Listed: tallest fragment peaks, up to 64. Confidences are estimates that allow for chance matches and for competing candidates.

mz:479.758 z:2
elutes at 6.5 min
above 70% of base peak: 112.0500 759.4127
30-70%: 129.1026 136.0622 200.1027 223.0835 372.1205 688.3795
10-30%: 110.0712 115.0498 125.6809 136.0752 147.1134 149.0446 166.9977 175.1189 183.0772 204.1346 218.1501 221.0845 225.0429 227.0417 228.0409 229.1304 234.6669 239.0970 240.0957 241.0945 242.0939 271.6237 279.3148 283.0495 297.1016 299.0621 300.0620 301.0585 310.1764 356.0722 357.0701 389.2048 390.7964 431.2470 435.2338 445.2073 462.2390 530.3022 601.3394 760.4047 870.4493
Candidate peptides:
  AQASAVQQR 99%
Observed mass: 957.501 Da
Residues whose order the peaks leave open: A1-Q2, V6-Q8
Assigned peaks: 175.1189 y1, 530.3022 y4, 601.3394 y5, 688.3795 y6, 759.4127 y7, 200.1027 b2, 870.4493 y8-NH3, 435.2338 y8-H2O++, 183.0772 b2-NH3

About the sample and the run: Protease: trypsin. Fragmentation: HCD; instrument: Orbitrap Exploris 240.